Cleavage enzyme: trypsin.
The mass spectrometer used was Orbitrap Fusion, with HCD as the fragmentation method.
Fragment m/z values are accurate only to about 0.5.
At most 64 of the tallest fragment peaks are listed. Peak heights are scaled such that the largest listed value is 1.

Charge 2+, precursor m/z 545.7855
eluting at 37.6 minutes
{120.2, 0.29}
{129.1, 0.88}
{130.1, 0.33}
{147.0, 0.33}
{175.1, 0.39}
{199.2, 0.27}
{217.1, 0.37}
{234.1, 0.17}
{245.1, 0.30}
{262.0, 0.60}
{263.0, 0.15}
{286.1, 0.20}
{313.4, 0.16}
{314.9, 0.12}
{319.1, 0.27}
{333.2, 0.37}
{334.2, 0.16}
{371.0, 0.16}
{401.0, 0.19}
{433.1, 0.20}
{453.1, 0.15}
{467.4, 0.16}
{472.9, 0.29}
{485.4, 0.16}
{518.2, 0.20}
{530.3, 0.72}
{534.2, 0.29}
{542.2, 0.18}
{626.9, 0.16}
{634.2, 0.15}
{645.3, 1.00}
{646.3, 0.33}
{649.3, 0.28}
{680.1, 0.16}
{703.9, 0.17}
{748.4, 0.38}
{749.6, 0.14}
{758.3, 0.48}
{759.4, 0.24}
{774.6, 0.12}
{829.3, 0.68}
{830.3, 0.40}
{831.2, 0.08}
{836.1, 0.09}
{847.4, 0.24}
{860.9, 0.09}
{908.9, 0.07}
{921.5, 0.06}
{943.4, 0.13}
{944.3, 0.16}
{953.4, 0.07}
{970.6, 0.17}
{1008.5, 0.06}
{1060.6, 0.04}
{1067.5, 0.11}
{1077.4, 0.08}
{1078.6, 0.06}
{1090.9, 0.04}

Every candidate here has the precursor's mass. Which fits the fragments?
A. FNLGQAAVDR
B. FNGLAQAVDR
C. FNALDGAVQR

FNALDGAVQR, choice C.

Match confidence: high, 99%
Interpreted peaks: 175.1 y1, 530.3 y5, 645.3 y6, 758.3 y7, 829.3 y8, 943.4 y9, 262.0 b2, 333.2 b3, 286.1 y2-NH3, 245.1 b2-NH3, 314.9 b3-H2O, 234.1 a2, 646.3 y6 iso1, 759.4 y7 iso1, 830.3 y8 iso1